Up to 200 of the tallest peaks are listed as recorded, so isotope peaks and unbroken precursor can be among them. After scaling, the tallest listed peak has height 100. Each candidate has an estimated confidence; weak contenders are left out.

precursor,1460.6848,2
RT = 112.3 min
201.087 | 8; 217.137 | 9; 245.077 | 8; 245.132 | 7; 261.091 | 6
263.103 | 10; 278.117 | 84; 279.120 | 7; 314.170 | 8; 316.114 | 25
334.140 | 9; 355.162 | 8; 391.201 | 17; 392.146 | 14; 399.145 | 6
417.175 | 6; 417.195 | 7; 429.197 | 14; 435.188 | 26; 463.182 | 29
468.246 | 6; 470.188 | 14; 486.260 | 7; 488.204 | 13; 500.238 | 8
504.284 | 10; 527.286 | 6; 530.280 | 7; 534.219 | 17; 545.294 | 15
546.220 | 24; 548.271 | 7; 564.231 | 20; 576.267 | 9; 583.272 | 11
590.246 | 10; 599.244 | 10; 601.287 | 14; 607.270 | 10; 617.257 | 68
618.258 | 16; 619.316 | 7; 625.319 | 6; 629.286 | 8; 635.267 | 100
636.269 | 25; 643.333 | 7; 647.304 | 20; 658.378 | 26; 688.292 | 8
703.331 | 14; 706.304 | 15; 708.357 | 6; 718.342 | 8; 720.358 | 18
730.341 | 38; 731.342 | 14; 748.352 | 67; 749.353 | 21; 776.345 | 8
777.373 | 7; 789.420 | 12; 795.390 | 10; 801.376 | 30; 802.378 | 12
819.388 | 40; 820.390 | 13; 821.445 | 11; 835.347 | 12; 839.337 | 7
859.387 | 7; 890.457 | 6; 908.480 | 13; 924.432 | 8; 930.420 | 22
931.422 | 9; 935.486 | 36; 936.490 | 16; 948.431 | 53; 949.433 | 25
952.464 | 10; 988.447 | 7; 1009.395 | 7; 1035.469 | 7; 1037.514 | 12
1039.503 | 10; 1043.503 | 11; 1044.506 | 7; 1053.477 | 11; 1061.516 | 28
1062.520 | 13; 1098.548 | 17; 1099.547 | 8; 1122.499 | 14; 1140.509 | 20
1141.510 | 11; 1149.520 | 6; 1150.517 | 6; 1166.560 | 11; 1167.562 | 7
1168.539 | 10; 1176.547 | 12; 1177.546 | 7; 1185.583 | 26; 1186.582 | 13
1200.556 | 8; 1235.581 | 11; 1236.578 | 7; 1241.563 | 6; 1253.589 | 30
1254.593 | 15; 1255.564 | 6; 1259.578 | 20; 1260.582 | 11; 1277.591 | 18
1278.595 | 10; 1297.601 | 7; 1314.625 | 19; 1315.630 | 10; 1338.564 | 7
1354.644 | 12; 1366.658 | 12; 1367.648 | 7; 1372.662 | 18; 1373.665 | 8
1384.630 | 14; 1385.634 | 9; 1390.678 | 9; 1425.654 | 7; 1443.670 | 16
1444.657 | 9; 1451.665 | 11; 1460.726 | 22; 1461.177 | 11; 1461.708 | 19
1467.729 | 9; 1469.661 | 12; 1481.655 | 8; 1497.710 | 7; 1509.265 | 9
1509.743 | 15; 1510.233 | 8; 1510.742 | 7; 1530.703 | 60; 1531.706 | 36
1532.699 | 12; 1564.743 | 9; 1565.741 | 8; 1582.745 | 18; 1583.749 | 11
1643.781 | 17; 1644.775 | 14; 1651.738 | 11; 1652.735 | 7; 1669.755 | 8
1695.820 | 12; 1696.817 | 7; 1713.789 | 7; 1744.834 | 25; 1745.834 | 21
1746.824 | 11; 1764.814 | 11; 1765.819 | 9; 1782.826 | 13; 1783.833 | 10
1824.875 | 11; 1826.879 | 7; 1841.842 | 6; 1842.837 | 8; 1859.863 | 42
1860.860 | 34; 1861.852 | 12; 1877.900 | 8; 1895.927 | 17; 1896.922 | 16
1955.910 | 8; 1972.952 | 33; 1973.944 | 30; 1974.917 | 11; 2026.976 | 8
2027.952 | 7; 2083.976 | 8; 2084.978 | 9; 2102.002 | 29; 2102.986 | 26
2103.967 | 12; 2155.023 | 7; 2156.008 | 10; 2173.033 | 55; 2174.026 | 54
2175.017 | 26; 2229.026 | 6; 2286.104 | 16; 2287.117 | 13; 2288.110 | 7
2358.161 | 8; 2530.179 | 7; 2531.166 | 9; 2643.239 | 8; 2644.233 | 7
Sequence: TAFDEAIAELDTLSEESYKDSTLIMQ
Match confidence: 99%
Modified residues: none; Monoisotopic mass: 2919.3583 Da; Mass error: -1.1 ppm; Residues whose order the peaks leave open: T1-D4, K19-D20, S21-T22, M25-Q26
Ion assignments: 278.12 (y2), 391.20 (y3), 504.28 (y4), 935.49 (y8), 1098.55 (y9), 1185.58 (y10), 1314.63 (y11), 1443.67 (y12), 1530.70 (y13), 1643.78 (y14), 1744.83 (y15), 1859.86 (y16), 1972.95 (y17), 2102.00 (y18), 2173.03 (y19), 2286.10 (y20), 435.19 (b4), 564.23 (b5), 635.27 (b6), 748.35 (b7), 819.39 (b8), 948.43 (b9), 1061.52 (b10), 1176.55 (b11), 1277.59 (b12), 1390.68 (b13), 2229.03 (b20), 2530.18 (b23), 2643.24 (b24), 261.09 (y2-NH3), 1297.60 (y11-NH3), 1425.65 (y12-H2O), 1841.84 (y16-H2O), 1955.91 (y17-NH3), 2083.98 (y18-H2O), 2155.02 (y19-H2O), 417.18 (b4-H2O), 546.22 (b5-H2O), 617.26 (b6-H2O), 730.34 (b7-H2O), 801.38 (b8-H2O), 1043.50 (b10-H2O), 1259.58 (b12-H2O), 1372.66 (b13-H2O), 1149.52 (b21-H2O^2), 607.27 (a6), 720.36 (a7), 201.09 (internal EA), 217.14 (internal IM-CO), 245.08 (internal DE), 245.13 (internal IM), 263.10 (internal FD), 314.17 (internal EAI), 316.11 (internal DEA), 334.14 (internal AFD), 392.15 (internal FDE), 429.20 (internal DEAI), 463.18 (internal AFDE), 279.12 (y2 13C), 618.26 (b6-H2O 13C), 636.27 (b6 13C), 731.34 (b7-H2O 13C), 749.35 (b7 13C), 802.38 (b8-H2O 13C), 820.39 (b8 13C), 936.49 (y8 13C), 949.43 (b9 13C), 1044.51 (b10-H2O 13C), 1062.52 (b10 13C), 1099.55 (y9 13C), 1177.55 (b11 13C), 1186.58 (y10 13C), 1260.58 (b12-H2O 13C), 1278.60 (b12 13C), 1315.63 (y11 13C), 1373.67 (b13-H2O 13C), 1531.71 (y13 13C), 1532.70 (y13 13C2), 1644.78 (y14 13C), 1745.83 (y15 13C), 1746.82 (y15 13C2), 1842.84 (y16-H2O 13C), 1860.86 (y16 13C), 1861.85 (y16 13C2), 1973.94 (y17 13C), 2084.98 (y18-H2O 13C), 2174.03 (y19 13C), 2175.02 (y19 13C2), 2287.12 (y20 13C), 2288.11 (y20 13C2), 2531.17 (b23 13C), 2644.23 (b24 13C)

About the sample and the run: Source organism: Homo sapiens. Conditions of this sample: material: lung tissue; clinical group: lung adenocarcinoma tumor; method: nanoLC-MS/MS, Q Exactive Plus, data-dependent, label-free. The spectra were recorded with HCD fragmentation.